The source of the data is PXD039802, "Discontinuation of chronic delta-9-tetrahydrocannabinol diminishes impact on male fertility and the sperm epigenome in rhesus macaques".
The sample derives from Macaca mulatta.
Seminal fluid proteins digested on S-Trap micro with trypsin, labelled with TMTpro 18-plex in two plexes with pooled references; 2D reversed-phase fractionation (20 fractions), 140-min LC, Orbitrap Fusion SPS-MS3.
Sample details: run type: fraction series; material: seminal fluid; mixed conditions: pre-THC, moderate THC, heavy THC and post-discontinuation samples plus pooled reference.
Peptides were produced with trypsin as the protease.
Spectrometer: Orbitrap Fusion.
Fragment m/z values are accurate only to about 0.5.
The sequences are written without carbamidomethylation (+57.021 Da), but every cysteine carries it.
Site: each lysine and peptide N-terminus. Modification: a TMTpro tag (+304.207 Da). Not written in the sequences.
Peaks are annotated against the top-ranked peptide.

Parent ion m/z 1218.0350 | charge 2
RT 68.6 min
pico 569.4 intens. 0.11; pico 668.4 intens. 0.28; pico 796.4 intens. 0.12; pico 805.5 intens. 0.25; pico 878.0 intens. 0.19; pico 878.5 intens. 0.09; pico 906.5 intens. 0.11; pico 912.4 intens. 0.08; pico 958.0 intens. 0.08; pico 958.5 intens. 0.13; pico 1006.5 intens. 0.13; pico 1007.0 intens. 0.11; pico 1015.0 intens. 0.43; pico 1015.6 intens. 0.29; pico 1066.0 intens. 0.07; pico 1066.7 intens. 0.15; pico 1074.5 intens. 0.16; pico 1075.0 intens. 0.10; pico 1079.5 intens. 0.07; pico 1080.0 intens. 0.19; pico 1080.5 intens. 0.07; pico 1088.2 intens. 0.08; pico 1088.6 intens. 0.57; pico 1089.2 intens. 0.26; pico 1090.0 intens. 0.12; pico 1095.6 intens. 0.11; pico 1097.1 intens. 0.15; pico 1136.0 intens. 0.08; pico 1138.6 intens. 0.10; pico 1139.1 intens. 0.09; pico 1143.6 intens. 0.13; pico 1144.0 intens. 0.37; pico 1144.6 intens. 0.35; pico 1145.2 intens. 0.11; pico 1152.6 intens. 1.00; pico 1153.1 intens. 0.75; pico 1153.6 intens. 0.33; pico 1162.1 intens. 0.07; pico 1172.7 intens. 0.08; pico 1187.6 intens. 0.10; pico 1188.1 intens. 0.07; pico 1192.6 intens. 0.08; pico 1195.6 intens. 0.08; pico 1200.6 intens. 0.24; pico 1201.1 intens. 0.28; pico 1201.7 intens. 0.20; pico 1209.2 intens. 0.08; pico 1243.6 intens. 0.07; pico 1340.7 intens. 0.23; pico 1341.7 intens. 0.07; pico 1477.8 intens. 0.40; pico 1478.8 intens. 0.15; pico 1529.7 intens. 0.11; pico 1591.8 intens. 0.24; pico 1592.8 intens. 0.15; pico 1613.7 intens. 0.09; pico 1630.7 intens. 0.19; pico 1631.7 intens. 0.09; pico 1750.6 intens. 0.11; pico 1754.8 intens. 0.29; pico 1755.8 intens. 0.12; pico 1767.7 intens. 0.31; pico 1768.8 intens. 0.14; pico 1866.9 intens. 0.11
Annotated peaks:
b15^2+: 1152.6
b14^2+: 1088.6
b13^2+: 1015.0
b9: 1477.8
y13: 1767.7
y15^2+: 1015.6
b11: 1754.8
b3: 668.4
b4: 805.5
b10: 1591.8
b8: 1340.7
b11^2+: 878.0
y12: 1630.7
b6: 1066.7
b9 M+1: 1478.8
b10 M+1: 1592.8
y13 M+1: 1768.8
y7: 958.5
b11 M+1: 1755.8
b10^2+: 796.4
y14: 1866.9
b2: 569.4
y8: 1095.6
y11: 1529.7
b5: 906.5
y12-17: 1613.7
y12 M+1: 1631.7
b12^2+: 958.0
parent-18^2+: 1209.2
y9-17: 1192.6
b8 M+1: 1341.7
b14-18^2+: 1079.5
Top candidate: TYVHTCCNHNYCNFQL
Estimated confidence: near certain
Modified residues: only the fixed ones | Matched intensity: 56% | Residues whose order the peaks leave open: C7-N8